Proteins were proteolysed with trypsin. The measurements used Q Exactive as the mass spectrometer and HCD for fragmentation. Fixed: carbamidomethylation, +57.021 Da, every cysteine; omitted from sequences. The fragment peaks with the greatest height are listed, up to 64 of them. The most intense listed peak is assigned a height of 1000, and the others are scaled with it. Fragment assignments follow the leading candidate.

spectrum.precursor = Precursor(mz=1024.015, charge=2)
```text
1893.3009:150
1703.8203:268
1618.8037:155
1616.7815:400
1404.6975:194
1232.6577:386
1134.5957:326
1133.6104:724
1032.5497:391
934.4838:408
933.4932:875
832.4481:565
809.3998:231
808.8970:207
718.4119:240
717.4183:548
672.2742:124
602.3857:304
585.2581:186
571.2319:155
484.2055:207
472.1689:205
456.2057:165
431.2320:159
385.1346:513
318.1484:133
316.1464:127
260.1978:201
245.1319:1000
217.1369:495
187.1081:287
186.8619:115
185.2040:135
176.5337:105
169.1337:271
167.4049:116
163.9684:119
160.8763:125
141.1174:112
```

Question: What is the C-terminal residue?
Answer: K (lysine).

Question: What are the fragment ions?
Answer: y2 +LK = 260.20 | y6 = 602.39 | y7 +D = 717.42 | y8 +N(deam) = 832.45 | y9 +T = 933.49 | y10 +V = 1032.55 | y11 +T = 1133.61 | y12 +V = 1232.66 | y14 +GD = 1404.70 | y16 +PD = 1616.78 | y16(2+) = 808.90 | y17 +S = 1703.82 | b2 +LM = 245.13 | b4 +VS = 431.23 | a2 = 217.14 | int VS = 187.11 | int MVS = 318.15 | int PDGD = 385.13 | int PDGDV = 484.21 | y16(2+) iso1 = 809.40

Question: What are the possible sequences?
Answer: LMVSPDGDVTVTN(deam)DGATILK
Probability correct: 99%

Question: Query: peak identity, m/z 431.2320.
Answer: mz=431.2320; ion=b4; description=the first 4 residues (LMVS), charge 1+

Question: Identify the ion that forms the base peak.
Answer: The peak at m/z 245.1319 belongs to b2, i.e. the first 2 residues (LM), charge 1+.

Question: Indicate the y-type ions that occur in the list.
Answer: y2, y6, y7, y8, y9, y10, y11, y12, y14, y16 and y17.

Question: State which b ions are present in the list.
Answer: b2 and b4.